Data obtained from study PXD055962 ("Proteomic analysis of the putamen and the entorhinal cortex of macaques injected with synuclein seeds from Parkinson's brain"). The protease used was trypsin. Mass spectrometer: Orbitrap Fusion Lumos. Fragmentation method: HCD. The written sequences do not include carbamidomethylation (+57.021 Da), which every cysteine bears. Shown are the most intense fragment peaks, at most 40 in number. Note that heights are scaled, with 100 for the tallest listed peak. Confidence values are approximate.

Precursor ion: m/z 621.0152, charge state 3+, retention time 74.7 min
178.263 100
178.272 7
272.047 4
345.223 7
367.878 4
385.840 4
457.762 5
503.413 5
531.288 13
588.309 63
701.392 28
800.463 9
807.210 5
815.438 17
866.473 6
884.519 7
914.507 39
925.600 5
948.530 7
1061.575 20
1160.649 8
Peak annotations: y3 (345.223); y5 (531.288); y6 (588.309); y7 (701.392); y8 (800.463); b10 (815.438); b11 (914.507); b12 (1061.575); b13 (1160.649)
Call: LPGPPGAPGAVFVLGGEGLR
Probability correct: 90%
Next best: none
Formula: C86H137N23O23; Mass error: -1.1 ppm; Intensity explained: 56%; Backbone bonds with an ion: 7 of 19; From protein: Chronophin (PDXP, A0A096NJX4); Position in protein: 146-165; Observed mass: 1860.024 Da